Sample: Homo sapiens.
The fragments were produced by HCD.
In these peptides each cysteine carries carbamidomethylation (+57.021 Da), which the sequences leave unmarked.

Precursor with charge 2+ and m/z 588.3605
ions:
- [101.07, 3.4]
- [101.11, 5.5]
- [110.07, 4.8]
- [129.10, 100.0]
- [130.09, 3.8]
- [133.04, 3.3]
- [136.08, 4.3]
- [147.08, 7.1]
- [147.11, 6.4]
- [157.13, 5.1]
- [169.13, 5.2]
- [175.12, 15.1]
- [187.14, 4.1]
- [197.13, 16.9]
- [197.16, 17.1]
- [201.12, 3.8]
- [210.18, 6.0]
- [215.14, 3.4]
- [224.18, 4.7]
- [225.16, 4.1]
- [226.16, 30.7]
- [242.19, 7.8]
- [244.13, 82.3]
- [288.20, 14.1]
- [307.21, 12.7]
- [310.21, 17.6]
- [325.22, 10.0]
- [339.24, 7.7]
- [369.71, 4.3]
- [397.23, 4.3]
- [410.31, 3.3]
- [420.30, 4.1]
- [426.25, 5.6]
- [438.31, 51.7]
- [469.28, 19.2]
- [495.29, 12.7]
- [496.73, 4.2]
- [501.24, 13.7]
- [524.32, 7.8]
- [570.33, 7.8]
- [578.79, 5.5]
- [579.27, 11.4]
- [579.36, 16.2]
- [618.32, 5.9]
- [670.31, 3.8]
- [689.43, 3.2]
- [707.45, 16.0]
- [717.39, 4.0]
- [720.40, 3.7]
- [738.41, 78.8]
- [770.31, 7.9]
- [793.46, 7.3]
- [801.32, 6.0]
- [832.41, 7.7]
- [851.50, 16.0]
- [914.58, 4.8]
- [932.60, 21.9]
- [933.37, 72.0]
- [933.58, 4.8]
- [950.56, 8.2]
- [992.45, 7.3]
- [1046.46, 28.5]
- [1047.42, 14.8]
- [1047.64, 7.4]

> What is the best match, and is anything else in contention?
KPVLPATPKPQ (very high)

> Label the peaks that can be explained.
244.13: y2+; 738.41: y7+; 438.31: b4+; 226.16: b2+; 932.60: b9+; 469.28: y4+; 310.21: internal PVL; 197.13: internal PV; 579.36: precursor-H2O++; 707.45: b7+; 851.50: y8+; 495.29: internal PATPK; 307.21: b3-H2O+; 325.22: b3+; 950.56: y9+; 524.32: y10++; 147.08: y1+; 426.25: y8++; 101.11: a1+; 169.13: internal PV-CO; 914.58: b9-H2O+; 369.71: y7++; 420.30: b4-H2O+; 720.40: y7-H2O+; 101.07: immonium Q; 410.31: a4+; 689.43: b7-H2O+

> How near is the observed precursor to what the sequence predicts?
The theoretical m/z is 588.3610, which gives an error of -0.8 ppm.